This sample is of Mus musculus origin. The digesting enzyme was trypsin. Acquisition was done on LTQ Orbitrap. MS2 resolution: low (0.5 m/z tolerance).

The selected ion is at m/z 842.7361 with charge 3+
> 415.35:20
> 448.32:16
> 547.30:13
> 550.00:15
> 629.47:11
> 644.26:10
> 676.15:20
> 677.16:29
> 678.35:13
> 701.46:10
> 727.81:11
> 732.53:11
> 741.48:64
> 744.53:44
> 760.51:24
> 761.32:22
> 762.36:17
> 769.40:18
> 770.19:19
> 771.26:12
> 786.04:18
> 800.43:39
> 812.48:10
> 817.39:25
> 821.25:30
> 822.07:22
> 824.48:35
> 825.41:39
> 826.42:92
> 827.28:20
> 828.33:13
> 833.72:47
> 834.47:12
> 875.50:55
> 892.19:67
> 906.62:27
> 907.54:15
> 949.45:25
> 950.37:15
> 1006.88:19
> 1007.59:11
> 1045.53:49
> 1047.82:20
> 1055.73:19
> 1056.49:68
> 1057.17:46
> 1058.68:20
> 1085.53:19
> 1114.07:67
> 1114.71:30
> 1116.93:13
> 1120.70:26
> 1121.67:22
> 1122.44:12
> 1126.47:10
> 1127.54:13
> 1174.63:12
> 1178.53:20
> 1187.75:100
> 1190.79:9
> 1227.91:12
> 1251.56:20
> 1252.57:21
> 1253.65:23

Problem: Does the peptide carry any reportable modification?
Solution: Yes, record a heavy SILAC label on K23.

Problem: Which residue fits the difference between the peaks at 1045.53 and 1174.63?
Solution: The step is 129.10; glutamate (E) has residue mass 129.04 and matches it.

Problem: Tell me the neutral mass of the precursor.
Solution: 2525.186 Da, from (m/z − 1.00728) × 3.

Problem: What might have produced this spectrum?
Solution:
#1 TVLSANADHMAQIEGLMDDVDFK[+6.0201] [firm]

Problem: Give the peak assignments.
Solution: b22++ (1187.75) | b16++ (826.42) | b20++ (1056.49) | b17++ (892.19) | b21++ (1114.07) | b14++ (741.48) | y7+ (875.50) | y9+ (1045.53) | y6+ (744.53) | b13++ (677.16) | b18++ (949.45) | y3+ (415.35) | b15++ (770.19) | y10+ (1174.63) | y5+ (629.47) | y11++ (644.26)

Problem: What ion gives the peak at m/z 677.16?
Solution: The peak at m/z 677.16 comes from b13++, that is, the first 13 residues (TVLSANADHMAQI), charge 2+.